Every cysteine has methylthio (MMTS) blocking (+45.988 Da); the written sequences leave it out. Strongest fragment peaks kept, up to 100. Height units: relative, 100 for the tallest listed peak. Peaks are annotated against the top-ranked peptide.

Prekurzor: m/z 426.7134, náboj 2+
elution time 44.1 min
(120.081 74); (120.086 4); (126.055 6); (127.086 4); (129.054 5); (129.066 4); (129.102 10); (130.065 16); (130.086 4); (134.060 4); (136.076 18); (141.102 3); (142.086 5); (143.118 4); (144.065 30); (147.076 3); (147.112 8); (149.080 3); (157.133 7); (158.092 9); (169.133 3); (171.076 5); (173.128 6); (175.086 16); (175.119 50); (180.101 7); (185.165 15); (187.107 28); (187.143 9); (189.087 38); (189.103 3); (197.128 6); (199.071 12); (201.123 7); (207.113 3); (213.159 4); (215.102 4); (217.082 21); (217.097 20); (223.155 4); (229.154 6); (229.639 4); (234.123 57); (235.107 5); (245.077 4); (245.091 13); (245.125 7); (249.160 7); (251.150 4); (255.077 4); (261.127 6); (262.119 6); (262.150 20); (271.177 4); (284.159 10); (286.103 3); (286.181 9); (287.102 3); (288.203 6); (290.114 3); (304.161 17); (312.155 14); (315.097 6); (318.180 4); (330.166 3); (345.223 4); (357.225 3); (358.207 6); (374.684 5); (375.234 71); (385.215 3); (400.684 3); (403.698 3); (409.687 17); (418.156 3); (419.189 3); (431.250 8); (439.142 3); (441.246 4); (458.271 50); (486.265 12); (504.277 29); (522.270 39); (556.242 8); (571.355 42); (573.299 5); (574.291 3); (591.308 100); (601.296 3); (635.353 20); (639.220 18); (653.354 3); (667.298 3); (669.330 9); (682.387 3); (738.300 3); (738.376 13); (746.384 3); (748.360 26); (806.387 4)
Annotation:
| m/z | ion |
|---|---|
| 175.119 | y1 +R |
| 288.203 | y2 +L |
| 375.234 | y3 +S |
| 504.277 | y4 +E |
| 591.308 | y5 +S |
| 738.376 | y6 +F |
| 262.119 | b2 +NF |
| 158.092 | y1-NH3 |
| 271.177 | y2-NH3 |
| 357.225 | y3-H2O |
| 358.207 | y3-NH3 |
| 486.265 | y4-H2O |
| 573.299 | y5-H2O |
| 245.091 | b2-NH3 |
| 234.123 | a2 |
| 312.155 | internal ESL-H2O |
| 330.166 | internal ESL |
| 120.081 | immonium F |
Suggested sequence: NFSESLR
Confidence: 0.99
Chemical formula: C36H57N11O13; Bond coverage: 6 of 6; Stretches of unproven order: none

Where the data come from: Derived from Marchantia polymorpha. Protease for the digest: trypsin. The spectra come from Orbitrap Exploris 480, and fragmentation was by HCD.